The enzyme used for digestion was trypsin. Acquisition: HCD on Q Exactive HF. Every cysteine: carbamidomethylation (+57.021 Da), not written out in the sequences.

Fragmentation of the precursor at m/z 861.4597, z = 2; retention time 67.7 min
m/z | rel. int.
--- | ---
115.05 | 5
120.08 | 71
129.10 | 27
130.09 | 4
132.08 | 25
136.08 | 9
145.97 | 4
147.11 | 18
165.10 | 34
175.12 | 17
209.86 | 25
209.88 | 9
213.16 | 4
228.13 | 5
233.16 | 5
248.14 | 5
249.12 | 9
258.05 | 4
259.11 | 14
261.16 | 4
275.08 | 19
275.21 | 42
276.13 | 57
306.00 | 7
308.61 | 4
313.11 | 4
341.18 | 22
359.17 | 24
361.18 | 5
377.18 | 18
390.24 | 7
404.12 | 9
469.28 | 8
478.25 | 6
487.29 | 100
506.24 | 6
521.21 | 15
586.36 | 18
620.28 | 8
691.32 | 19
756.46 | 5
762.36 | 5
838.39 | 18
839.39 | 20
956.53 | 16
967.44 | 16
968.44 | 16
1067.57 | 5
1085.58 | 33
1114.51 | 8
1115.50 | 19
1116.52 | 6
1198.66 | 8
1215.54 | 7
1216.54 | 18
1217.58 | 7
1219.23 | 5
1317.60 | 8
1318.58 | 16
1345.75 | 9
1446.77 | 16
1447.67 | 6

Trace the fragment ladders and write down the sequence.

The precursor, m/z 861.4597 with charge state 2+, has neutral mass 1720.905 Da.

y ladder (C-terminus first), start = water + proton (19.018):
y1 147.11: +128.09 = K
y2 275.21: +128.10 = K
y3 390.24: +115.03 = D
y4 487.29: +97.05 = P
y5 586.36: +99.07 = V
y7 756.46: +170.10 = a gap, perhaps A + V, or G + L/I
y9 956.53: +200.07 = a gap, perhaps A + E
y10 1085.58: +129.05 = E
y11 1198.66: +113.08 = L/I
y12 1345.75: +147.09 = F
Beyond the last y ion, up to the whole peptide (MH+): 376.16 = a stretch of undetermined residues

With a proton (1.007) as the starting point, the b ladder from the N-terminus reads:
b2 276.13: +275.12 = a gap, perhaps F + Q, or K + M(+15.99)
b3 377.18: +101.05 = T

These steps get as far as [275.12]TFLE[200.07][170.10]VPDKK, leaving the gaps open. L is written for L/I.

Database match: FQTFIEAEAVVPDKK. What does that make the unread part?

275.12 = FQ (calculated 275.127)
200.07 = AE (calculated 200.080)
170.10 = AV (calculated 170.106)
Total: 1720.904 Da calculated, 1720.905 Da from the precursor.

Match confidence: 99%
Fragment assignments:
| m/z | ion |
|---|---|
| 487.29 | y4 |
| 120.08 | immonium F |
| 276.13 | b2 |
| 275.21 | y2 |
| 1085.58 | y10 |
| 129.10 | y1-H2O |
| 359.17 | b3-H2O |
| 341.18 | internal PDK |
| 377.18 | b3 |
| 586.36 | y5 |
| 147.11 | y1 |
| 956.53 | y9 |
| 1446.77 | y13 |
| 259.11 | b2-NH3 |
| 249.12 | internal TF |
| 1345.75 | y12 |
| 469.28 | y4-H2O |
| 1198.66 | y11 |
| 390.24 | y3 |
| 506.24 | b4-H2O |
| 248.14 | a2 |
| 1067.57 | y10-H2O |
| 756.46 | y7 |
| 130.09 | y1-NH3 |